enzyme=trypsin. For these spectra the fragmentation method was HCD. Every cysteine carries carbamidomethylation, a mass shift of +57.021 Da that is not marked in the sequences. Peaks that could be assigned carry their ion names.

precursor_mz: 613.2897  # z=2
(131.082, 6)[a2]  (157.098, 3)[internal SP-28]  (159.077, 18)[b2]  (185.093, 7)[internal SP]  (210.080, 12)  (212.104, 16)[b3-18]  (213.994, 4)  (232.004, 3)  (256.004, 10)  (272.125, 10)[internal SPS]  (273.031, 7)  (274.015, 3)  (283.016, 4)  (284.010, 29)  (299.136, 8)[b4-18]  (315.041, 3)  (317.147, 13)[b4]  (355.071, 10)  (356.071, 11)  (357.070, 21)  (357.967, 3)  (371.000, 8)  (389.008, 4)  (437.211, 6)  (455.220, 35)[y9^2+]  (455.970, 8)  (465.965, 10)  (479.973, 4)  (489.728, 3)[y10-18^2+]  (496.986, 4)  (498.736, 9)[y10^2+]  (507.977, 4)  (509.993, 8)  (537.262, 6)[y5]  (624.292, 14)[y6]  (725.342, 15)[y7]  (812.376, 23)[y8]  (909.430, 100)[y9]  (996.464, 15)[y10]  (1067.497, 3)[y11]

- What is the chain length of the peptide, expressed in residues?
  Number of residues: 13.

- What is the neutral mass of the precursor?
  Neutral mass = 2 × (m/z − 1.00728) = 1224.565 Da.

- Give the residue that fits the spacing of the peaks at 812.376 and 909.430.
  Gap of 97.054 observed, consistent with residue mass 97.053 for proline (P).

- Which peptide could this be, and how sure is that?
  ASASPSTSSTSSR (0.99)

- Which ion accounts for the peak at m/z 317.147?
  The peak at m/z 317.147 is assigned to b4, which represents the first 4 residues (ASAS), charge 1+.

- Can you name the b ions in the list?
  b2 and b4.

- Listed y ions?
  y5, y6, y7, y8, y9, y10 and y11.